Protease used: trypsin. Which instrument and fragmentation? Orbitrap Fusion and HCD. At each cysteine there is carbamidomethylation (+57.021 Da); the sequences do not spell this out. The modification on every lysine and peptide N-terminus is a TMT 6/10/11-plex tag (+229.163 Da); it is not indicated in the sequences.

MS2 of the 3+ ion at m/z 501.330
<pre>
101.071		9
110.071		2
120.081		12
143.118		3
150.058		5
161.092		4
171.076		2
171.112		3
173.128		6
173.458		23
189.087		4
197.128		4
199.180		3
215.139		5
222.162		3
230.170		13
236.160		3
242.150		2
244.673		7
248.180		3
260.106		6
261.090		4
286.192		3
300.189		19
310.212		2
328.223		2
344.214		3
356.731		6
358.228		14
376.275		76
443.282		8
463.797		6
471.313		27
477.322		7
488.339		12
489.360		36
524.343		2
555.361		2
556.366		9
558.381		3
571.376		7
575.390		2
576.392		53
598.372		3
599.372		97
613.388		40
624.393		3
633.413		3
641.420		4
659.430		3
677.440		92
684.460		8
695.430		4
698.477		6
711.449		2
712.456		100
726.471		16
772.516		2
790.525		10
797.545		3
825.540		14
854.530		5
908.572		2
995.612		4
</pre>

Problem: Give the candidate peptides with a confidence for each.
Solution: QLQLITSLK
ID confidence: 0.99
Close rivals: nothing close

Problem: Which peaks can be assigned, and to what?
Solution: 712.46 = b(4), 599.37 = b(3), 677.44 = y(4), 376.28 = y(1), 576.39 = y(3), 489.36 = y(2), 471.31 = b(2), 825.54 = b(5), 358.23 = b(1), 230.17 = whole tag, 790.53 = y(5), 101.07 = Q immonium, 684.46 = a(4), 571.38 = a(3), 215.14 = IT internal, 995.61 = b(7)-H2O, 197.13 = IT-H2O internal, 161.09 = TS-CO internal, 695.43 = b(4)-NH3, 189.09 = TS internal, 659.43 = y(4)-H2O, 797.55 = a(5), 558.38 = y(3)-H2O, 171.08 = TS-H2O internal, 908.57 = b(6)-H2O, 242.15 = LQ internal, 310.21 = LIT-H2O internal, 772.52 = y(5)-H2O, 328.22 = LIT internal

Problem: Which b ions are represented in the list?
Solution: b1, b2, b3, b4 and b5.

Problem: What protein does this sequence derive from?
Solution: Shootin-1 (SHTN1, A0MZ66), residues 9 to 17.

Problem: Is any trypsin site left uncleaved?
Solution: No, none.